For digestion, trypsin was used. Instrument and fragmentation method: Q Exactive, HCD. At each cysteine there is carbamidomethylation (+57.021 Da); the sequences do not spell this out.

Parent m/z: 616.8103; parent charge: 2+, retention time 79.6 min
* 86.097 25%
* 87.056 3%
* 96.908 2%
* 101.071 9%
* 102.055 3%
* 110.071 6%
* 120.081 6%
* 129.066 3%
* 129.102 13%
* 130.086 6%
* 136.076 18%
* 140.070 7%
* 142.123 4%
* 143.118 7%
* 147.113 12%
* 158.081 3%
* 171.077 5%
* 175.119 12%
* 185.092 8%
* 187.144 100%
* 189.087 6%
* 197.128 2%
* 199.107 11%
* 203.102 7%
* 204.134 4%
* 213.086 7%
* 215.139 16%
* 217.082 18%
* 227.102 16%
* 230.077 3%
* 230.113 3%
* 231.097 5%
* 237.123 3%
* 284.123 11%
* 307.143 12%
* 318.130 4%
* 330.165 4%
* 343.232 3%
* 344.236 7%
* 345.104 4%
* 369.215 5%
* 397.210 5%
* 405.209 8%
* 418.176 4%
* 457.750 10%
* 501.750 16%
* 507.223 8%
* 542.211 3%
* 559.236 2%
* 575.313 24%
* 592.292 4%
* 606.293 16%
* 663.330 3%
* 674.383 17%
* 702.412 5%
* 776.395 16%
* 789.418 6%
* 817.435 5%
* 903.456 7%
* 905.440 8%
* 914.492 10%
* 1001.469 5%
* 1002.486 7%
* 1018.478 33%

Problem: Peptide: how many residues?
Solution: Length: 11 residues.

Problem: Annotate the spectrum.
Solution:
y1 +R 175.119
y3 +TE 405.209
y5 +GI 575.313
y6 +V 674.383
y8 +ND 903.456
y9 +D 1018.478
b2 +TI 215.139
b3 +D 330.165
b5 +ND 559.236
b2-H2O 197.128
b5-NH3 542.211
a2 187.144
int. TE-CO 203.102
int. TE-H2O 213.086
int. DN 230.077
int. TE 231.097
int. DND 345.104
immonium L/I 86.097
immonium N 87.056
immonium E 102.055

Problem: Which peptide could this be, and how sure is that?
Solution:
  TIDNDVGITER: 98%

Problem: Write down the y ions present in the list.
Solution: y1, y3, y5, y6, y8 and y9.

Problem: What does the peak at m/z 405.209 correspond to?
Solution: The signal at m/z 405.209 corresponds to y3, namely the last 3 residues (TER), charge 1+.

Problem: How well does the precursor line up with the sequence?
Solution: The calculated value is m/z 616.8095, and the resulting error is +1.3 ppm.